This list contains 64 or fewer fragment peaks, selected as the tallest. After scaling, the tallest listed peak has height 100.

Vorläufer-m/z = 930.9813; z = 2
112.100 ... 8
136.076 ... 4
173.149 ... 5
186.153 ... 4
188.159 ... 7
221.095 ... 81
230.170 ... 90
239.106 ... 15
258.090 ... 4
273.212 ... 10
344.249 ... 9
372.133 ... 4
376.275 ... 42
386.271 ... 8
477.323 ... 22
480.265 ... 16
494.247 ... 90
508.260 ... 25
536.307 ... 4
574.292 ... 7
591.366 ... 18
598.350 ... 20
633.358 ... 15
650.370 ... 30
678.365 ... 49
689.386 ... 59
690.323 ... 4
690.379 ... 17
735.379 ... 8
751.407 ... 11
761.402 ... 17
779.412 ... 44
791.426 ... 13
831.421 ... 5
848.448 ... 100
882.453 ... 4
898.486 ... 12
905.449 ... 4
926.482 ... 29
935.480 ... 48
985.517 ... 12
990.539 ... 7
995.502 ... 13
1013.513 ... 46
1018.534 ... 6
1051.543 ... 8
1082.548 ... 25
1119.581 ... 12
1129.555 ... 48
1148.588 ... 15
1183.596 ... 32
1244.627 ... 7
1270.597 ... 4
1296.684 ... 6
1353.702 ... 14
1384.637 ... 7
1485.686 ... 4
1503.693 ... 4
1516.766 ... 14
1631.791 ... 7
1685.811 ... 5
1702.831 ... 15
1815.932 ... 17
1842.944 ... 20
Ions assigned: imm. Y 136.076; tag ion 230.170; internal PC(cam) 258.090; internal PC(cam)N 372.133; y1 376.275; y2 477.323; a2 480.265; b2 508.260; y3 591.366; a4 650.370; b4 678.365; b5-H2O 761.402; b5 779.412; y5-NH3 831.421; y5 848.448; a6 898.486; b6 926.482; y6 935.480; a7 985.517; b7-H2O 995.502; b7 1013.513; y7 1082.548; y8 1183.596; b9 1270.597; y9 1296.684; y10 1353.702; b10 1384.637; b11 1485.686; y11 1516.766
Ranked matches:
1. (tmt)-DYGLTFSPC(cam)NTK(tmt) (99%)
Modifications: a TMT 6/10/11-plex tag on the N-terminus, carbamidomethylation on C9 and a TMT 6/10/11-plex tag on K12 | Chemical formula: C77[13C]8H131N17[15N]2O25S | Theoretical neutral mass: 1859.9493 Da | Precursor mass error: -0.7 ppm | Bond coverage: 10 of 11 | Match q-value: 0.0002

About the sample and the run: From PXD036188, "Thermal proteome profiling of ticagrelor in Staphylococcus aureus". The specimen is from Staphylococcus aureus. Sample conditions: tmt mix: ticagrelor doses and temperatures (2D thermal proteome profiling). Protease for the digest: trypsin. The measurements were made on Q Exactive.